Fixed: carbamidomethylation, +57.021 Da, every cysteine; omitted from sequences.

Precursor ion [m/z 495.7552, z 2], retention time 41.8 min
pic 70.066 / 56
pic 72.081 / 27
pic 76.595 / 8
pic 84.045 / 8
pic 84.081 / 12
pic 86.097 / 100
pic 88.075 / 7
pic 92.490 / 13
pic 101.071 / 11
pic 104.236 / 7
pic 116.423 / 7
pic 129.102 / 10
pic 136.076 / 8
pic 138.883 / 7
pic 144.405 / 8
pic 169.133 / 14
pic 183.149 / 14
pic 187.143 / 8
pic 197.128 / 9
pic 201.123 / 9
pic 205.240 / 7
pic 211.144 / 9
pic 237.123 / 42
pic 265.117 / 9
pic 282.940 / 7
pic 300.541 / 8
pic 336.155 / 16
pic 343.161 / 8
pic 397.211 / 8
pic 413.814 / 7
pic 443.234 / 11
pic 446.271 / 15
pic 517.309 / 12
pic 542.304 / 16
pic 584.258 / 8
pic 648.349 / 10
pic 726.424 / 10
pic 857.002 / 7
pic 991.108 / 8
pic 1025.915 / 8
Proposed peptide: LNDMASAIR, probability 90%
Modifications: none
Calculated mass: 989.4964 Da
Error: -0.6 ppm
Matched intensity: 25%
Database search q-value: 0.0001
Peak annotations:
446.271,y4
517.309,y5 +A
648.349,y6 +M
343.161,b3 +LND
86.097,Imm-L/I

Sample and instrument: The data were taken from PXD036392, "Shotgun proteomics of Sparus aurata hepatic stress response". Species: Sparus aurata. Conditions of this sample: material: liver; trial: overcrowding; time: 54 days. The proteins had been digested by trypsin. Instrument: Q Exactive.